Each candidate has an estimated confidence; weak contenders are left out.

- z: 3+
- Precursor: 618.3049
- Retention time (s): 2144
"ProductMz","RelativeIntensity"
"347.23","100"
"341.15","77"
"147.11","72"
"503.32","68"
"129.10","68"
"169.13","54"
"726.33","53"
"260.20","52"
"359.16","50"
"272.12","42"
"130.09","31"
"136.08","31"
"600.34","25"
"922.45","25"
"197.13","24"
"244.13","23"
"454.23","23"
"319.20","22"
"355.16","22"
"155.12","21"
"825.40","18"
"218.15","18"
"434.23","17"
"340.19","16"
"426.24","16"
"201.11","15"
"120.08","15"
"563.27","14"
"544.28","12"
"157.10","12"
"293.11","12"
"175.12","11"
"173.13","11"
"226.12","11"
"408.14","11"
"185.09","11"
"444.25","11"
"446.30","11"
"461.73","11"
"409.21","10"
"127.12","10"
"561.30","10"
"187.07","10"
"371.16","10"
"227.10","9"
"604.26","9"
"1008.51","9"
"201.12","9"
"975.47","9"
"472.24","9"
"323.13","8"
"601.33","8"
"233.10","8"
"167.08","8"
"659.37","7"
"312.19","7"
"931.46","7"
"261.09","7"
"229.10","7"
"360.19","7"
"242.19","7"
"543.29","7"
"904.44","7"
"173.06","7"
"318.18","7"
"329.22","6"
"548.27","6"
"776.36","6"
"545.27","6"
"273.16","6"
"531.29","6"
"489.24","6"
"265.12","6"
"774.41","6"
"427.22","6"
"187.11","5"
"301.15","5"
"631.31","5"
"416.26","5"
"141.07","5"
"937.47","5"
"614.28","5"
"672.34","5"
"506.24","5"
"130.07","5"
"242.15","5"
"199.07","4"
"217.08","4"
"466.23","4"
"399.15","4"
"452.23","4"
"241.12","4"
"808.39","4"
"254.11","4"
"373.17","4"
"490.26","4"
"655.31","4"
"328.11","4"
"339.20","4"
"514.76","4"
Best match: [Delta:H(2)C(2)]-KYKDPSGEPVYEDTAK
Chance of being right: 0.90
Precursor mass error: +2.1 ppm
Share of listed intensity explained: 35%
Bonds covered: 11 of 15
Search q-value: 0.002
From protein: Cytoplasmic filament protein A (cfpA, Q73PF7)
Protein's organism: Treponema denticola
What each peak is: 147.11 (y1), 129.10 (y1-H2O), 726.33 (y6), 130.09 (y1-NH3), 136.08 (immonium Y), 922.45 (y8), 319.20 (y3), 155.12 (b1), 825.40 (y7), 218.15 (y2), 434.23 (y4), 563.27 (y5), 544.28 (b4-NH3), 408.14 (internal-YED), 461.73 (y8++), 127.12 (a1), 561.30 (b4), 371.16 (internal-PSGE), 604.26 (internal-PVYED), 201.12 (y2-NH3), 931.46 (b8), 360.19 (internal-PVY), 543.29 (b4-H2O), 904.44 (y8-H2O), 318.18 (b2), 489.24 (internal-EPVY), 301.15 (b2-NH3), 506.24 (b9-NH3++), 466.23 (b8++), 514.76 (b9++)

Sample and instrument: Organism(s): Treponema denticola ATCC 35405. SDS-PAGE for 6 min, in-gel trypsin digestion, Orbitrap (Q Exactive) LC-MS/MS, label-free quantification with MaxQuant. The sample: strain: ATCC 35405. The protein sample was treated with trypsin for digestion. The instrument was Q Exactive, and the fragmentation method was HCD.